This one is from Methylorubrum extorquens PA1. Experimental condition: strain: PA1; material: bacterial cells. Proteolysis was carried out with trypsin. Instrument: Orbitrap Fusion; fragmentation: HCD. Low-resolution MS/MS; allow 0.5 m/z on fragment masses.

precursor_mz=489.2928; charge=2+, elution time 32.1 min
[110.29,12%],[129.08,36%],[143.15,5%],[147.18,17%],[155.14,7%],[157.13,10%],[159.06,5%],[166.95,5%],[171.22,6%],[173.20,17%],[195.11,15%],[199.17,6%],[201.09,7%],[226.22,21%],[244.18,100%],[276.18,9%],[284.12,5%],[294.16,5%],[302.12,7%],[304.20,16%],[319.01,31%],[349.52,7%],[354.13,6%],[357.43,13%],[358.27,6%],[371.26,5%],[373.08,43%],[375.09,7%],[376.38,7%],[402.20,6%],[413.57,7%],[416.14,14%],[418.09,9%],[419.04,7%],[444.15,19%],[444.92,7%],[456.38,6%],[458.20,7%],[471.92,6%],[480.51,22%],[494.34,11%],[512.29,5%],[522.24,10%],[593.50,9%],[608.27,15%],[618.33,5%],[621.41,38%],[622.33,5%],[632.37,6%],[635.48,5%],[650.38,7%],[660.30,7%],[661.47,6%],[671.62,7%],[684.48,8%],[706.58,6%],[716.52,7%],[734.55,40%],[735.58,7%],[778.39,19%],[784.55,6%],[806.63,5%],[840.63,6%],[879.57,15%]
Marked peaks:
* 147.18 = y1 +K
* 244.18 = y2 +P
* 357.43 = y3 +L
* 456.38 = y4 +V
* 684.48 = y6 +EV
* 840.63 = y8 +GV
* 195.11 = b2 +HG
* 294.16 = b3 +V
* 522.24 = b5 +EV
* 621.41 = b6 +V
* 734.55 = b7 +L
* 129.08 = y1-H2O
* 226.22 = y2-H2O
* 276.18 = b3-H2O
* 716.52 = b7-H2O
* 494.34 = a5
* 480.51 = p-H2O^2
* 622.33 = b6 isotope
* 735.58 = b7 isotope
Best hit: HGVEVVLPK - very high
Modifications: none; Molecular formula: C45H76N12O12; Calculated mass: 976.5706 Da; Share of listed intensity explained: 47%; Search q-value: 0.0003; Observed mass: 976.571 Da